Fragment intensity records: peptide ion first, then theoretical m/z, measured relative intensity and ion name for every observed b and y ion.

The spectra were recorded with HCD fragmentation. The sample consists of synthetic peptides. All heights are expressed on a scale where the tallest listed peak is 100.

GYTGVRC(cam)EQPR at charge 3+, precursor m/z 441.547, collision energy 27
    175.119:3 (y1)
    221.092:5 (b2)
    272.172:3 (y2)
    317.669:1 (b6^2)
    322.140:1 (b3)
    400.230:4 (y3)
    423.206:6 (y6^2)
    472.740:6 (y7^2)
    501.251:36 (y8^2)
    551.775:100 (y9^2)
    689.304:1 (y5)

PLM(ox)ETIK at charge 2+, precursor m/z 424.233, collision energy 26
    147.113:60 (y1)
    211.144:35 (b2)
    260.197:20 (y2)
    358.180:15 (b3)
    361.245:10 (y3)
    375.707:6 (y6^2)
    487.222:15 (b4)
    490.287:16 (y4)
    588.270:20 (b5)
    637.323:96 (y5)
    701.354:3 (b6)
    750.407:100 (y6)

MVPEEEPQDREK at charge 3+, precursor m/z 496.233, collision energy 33
    147.113:3 (y1)
    216.632:3 (y3^2)
    231.116:24 (b2)
    386.701:21 (y6^2)
    432.257:12 (y3)
    451.222:3 (y7^2)
    515.744:10 (y8^2)
    547.283:8 (y4)
    580.265:21 (y9^2)
    628.791:100 (y10^2)
    675.342:4 (y5)
    678.326:2 (y11^2)
    772.395:48 (y6)
    901.437:10 (y7)
    1030.480:17 (y8)
    1159.523:9 (y9)